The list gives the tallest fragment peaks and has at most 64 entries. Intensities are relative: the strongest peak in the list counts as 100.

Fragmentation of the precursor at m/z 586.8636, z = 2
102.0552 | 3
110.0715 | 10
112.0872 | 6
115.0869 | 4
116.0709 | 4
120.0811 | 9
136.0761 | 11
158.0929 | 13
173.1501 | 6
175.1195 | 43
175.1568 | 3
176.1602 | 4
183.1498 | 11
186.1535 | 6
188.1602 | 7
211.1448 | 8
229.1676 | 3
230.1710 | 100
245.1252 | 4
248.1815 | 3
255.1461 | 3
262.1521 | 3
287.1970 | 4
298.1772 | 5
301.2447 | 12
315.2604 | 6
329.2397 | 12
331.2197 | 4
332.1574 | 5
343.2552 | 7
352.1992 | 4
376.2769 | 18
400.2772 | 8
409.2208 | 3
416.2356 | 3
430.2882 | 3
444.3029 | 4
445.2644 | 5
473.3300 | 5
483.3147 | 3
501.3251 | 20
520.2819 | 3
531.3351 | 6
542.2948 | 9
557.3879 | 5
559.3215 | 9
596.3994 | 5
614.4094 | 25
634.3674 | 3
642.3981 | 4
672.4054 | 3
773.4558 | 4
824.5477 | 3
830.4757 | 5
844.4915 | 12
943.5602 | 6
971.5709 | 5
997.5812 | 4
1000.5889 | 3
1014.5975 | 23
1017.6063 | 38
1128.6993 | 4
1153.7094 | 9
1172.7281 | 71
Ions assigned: 175.1195 [y1 +R], 262.1521 [y2 +S], 559.3215 [y5 +PLS], 672.4054 [y6 +L], 773.4558 [y7 +T], 844.4915 [y8 +A], 329.2397 [b1 +[TMT6plex]-V], 400.2772 [b2 +A], 501.3251 [b3 +T], 614.4094 [b4 +L], 824.5477 [b6 +PL], 158.0929 [y1-NH3], 245.1252 [y2-NH3], 332.1574 [y3-NH3], 542.2948 [y5-NH3], 483.3147 [b3-H2O], 596.3994 [b4-H2O], 301.2447 [a1], 473.3300 [a3], 1172.7281 [precursor], 298.1772 [int. PLS], 112.0872 [imm R-NH3], 230.1710 [intact tag]
Peptide call: [TMT6plex]-VATLPLSSR (confidence 0.99)
Calculated monoisotopic mass: 1171.7128 Da; Mass error: -0.1 ppm; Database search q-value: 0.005; Residues whose order the peaks leave open: P5-L6

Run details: This sample is of Homo sapiens origin. Recorded for this sample: strain: iPSC line with NKX2-1 GFP and SFTPC tdTomato reporters; material: iPSC-derived alveolar epithelial type 2 cells; genotype: doxycycline-inducible KRAS G12D in AAVS1; extract: whole proteome; tmt mix: doxycycline vs vehicle. Peptides were produced with trypsin as the protease. Acquisition was done on Q Exactive HF-X. Fragment peaks have been charge-reduced to 1+ wherever their charge could be determined.